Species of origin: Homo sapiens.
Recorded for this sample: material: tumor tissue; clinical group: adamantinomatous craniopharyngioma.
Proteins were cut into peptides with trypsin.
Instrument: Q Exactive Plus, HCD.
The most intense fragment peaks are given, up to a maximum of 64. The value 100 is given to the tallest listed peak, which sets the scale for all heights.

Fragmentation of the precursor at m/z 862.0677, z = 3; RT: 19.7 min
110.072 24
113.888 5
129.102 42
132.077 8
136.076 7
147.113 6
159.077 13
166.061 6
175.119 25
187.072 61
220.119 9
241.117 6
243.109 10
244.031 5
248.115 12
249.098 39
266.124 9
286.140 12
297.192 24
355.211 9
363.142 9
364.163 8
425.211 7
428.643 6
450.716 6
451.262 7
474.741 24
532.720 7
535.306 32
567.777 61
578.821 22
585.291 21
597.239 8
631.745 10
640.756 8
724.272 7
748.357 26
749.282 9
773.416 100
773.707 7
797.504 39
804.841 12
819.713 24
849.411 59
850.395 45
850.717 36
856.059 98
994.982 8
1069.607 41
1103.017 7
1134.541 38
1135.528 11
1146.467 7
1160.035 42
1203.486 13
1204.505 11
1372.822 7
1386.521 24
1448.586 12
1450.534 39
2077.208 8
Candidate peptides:
1. QHNESSHNFESMSPAKPVQHHR, strong, 90%
Molecular formula: C108H162N38O35S
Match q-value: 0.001
Order not fixed by the main ion series: Q1-H2, E4-S5, S6-M12, P14-A15, P17-H21
Assignments: {"y6": 773.416, "p-H2O+++": 856.059, "y20++": 1160.035, "y9": 1069.607, "b2-NH3": 249.098, "y9++": 535.306, "y1": 175.119, "immonium H": 110.072, "int. PAK": 297.192, "y10++": 578.821, "b2-H2O": 248.115, "b2": 266.124, "b3-NH3": 363.142, "y17++": 994.982, "b11-NH3++": 640.756, "b10-NH3++": 597.239, "y7++": 451.262, "y19++": 1103.017, "b9-NH3++": 532.720}